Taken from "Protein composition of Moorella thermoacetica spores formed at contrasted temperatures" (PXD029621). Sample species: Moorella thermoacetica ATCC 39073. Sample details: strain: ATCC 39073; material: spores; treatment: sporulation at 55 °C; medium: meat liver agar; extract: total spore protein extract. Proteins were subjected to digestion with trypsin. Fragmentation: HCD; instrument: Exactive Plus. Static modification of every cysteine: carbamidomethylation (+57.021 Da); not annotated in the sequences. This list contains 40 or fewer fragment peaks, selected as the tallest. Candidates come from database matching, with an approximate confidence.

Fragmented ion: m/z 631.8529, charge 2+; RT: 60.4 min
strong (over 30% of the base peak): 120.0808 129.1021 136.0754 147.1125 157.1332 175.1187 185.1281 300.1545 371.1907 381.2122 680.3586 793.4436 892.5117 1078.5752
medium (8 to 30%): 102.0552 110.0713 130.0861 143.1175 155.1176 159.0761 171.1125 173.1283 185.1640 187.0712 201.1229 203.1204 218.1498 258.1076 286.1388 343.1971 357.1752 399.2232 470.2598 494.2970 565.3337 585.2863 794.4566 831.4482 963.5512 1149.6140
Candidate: IADAVLDAIYAK 99%
PTMs: none
Formula: C58H95N13O18
Calculated monoisotopic mass: 1261.6918 Da
Precursor mass error: -0.4 ppm
Share of listed intensity explained: 78%
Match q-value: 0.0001
Peak assignments: 147.11 [y1+], 218.15 [y2+], 381.21 [y3+], 494.30 [y4+], 565.33 [y5+], 680.36 [y6+], 793.44 [y7+], 892.51 [y8+], 963.55 [y9+], 1078.58 [y10+], 1149.61 [y11+], 185.13 [b2+], 300.15 [b3+], 371.19 [b4+], 470.26 [b5+], 129.10 [y1-H2O+], 130.09 [y1-NH3+], 201.12 [y2-NH3+], 157.13 [a2+], 343.20 [a4+], 143.12 [internal AV-CO], 159.08 [internal AD-CO], 171.11 [internal AV], 187.07 [internal AD], 258.11 [internal ADA], 286.14 [internal DAV], 357.18 [internal ADAV], 399.22 [internal DAVL], 136.08 [Y immonium]